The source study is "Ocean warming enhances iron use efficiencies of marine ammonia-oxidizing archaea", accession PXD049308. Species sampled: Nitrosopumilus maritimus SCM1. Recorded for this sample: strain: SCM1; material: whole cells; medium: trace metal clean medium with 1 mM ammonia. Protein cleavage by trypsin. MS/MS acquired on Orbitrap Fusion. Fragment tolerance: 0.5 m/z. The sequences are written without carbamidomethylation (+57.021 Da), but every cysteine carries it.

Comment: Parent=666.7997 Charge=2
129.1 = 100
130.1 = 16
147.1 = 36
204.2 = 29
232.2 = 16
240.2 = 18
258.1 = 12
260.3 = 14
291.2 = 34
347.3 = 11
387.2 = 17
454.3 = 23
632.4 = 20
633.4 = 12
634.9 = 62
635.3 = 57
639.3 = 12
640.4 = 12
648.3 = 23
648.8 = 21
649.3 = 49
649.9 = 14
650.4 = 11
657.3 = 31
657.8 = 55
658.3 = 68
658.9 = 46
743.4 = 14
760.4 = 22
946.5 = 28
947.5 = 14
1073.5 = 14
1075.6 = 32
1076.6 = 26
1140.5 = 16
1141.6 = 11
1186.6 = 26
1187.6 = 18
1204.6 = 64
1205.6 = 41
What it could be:
* KSENM[+15.9949]SWYSGK (good)
* KESNM[+15.9949]SWYSGK (speculative)
The order of two neighbouring residues is in doubt.
Modified residues: oxidation on M5
Elemental formula: C57H85N15O20S
Calculated monoisotopic mass: 1331.5816 Da
Mass error: +2.4 ppm
Bond coverage: 6 of 10
Protein's organism: Nitrosopumilus maritimus
Neutral mass: 1331.585 Da
Residues the ladder does not order: S2-S6
What each peak is (top candidate):
129.1 = 100 <y1-H2O>
130.1 = 16 <none>
147.1 = 36 <y1>
204.2 = 29 <y2>
232.2 = 16 <none>
240.2 = 18 <none>
258.1 = 12 <none>
260.3 = 14 <none>
291.2 = 34 <y3>
347.3 = 11 <b6++>
387.2 = 17 <none>
454.3 = 23 <y4>
632.4 = 20 <none>
633.4 = 12 <none>
634.9 = 62 <none>
635.3 = 57 <none>
639.3 = 12 <none>
640.4 = 12 <y5>
648.3 = 23 <none>
648.8 = 21 <none>
649.3 = 49 <none>
649.9 = 14 <none>
650.4 = 11 <none>
657.3 = 31 <none>
657.8 = 55 <precursor-H2O++>
658.3 = 68 <none>
658.9 = 46 <none>
743.4 = 14 <none>
760.4 = 22 <none>
946.5 = 28 <none>
947.5 = 14 <none>
1073.5 = 14 <none>
1075.6 = 32 <none>
1076.6 = 26 <none>
1140.5 = 16 <none>
1141.6 = 11 <none>
1186.6 = 26 <b10>
1187.6 = 18 <b10 13C>
1204.6 = 64 <y10>
1205.6 = 41 <y10 13C>